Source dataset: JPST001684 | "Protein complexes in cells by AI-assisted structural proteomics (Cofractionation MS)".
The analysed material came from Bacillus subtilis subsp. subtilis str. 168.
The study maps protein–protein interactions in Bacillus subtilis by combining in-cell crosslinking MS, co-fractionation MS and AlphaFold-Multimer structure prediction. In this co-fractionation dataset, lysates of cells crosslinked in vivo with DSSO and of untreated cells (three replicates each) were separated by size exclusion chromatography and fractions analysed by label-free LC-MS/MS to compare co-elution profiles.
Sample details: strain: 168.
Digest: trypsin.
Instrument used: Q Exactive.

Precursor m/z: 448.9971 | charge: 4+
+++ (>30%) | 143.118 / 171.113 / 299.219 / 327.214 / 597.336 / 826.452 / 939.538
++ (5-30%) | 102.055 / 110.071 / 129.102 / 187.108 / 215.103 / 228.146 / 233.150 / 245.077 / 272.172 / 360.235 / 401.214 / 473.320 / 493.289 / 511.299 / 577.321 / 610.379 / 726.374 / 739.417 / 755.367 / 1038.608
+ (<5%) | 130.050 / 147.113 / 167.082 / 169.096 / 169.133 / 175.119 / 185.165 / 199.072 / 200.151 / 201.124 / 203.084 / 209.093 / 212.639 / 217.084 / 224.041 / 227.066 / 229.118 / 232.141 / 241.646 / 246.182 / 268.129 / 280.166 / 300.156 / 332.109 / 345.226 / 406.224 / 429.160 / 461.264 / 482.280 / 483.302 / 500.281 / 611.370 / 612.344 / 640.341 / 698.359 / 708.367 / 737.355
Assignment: RAVPSEDVLSEHLGRK
Posterior probability: 99%
Precursor error: +0.1 ppm; Matched intensity: 75%; Bonds covered: 13 of 15; Source protein: DNA polymerase I (polA, O34996); Residues: 439-454
Fragment ions:
ion	m/z
imm(E)	102.055
imm(H)	110.071
y1-H2O	129.102
internal-AV-CO	143.118
y1	147.113
internal-AV	171.113
internal-DV-CO	187.108
internal-SE-H2O	199.072
a2	200.151
internal-LS	201.124
b4++	212.639
internal-DV	215.103
internal-SE	217.084
internal-ED-H2O	227.066
b2	228.146
internal-ED	245.077
a3	299.219
b3	327.214
internal-SED	332.109
y3	360.235
internal-PSED	429.160
y8-H2O++	461.264
y4	473.320
a5	483.302
b5-H2O	493.289
b5	511.299
y10++	577.321
y5	610.379
a6	612.344
b6	640.341
b13-H2O++	708.367
b7-H2O	737.355
y6	739.417
b7	755.367
y7	826.452
y8	939.538
y9	1038.608